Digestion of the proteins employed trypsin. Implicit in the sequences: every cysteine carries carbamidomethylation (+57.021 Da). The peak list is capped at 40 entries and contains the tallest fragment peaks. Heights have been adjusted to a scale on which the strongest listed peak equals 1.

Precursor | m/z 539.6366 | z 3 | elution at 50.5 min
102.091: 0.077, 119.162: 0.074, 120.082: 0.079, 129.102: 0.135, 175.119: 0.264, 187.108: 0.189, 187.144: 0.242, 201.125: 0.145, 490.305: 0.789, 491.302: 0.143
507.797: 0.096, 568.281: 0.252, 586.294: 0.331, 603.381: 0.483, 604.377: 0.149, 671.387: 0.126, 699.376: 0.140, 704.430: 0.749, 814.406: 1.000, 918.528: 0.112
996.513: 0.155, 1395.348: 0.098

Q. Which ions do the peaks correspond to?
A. 175.12 = y1 | 603.38 = y5 | 704.43 = y6 | 918.53 = y8 | 586.29 = b6 | 699.38 = b7 | 814.41 = b8 | 507.80 = y9-NH3++ | 568.28 = b6-H2O | 996.51 = b10-H2O | 671.39 = a7 | 201.13 = int VT

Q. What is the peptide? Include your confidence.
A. VRGDGTLDVTITTLR
Certainty: secure, 99%
Competing matches: n/a

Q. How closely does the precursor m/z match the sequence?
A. Calculated m/z 539.6371 implies an error of -0.8 ppm.

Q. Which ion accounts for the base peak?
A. The annotation at m/z 814.406 is b8, which stands for the first 8 residues (VRGDGTLD), charge 1+.

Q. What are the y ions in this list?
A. y1, y5, y6 and y8.

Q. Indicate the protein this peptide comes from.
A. Leucine-rich repeat and fibronectin type III domain-containing protein 1 (Lrfn1, Q2WF71, Mus musculus), residues 349 to 363; it is shared, with other genes numbering 2.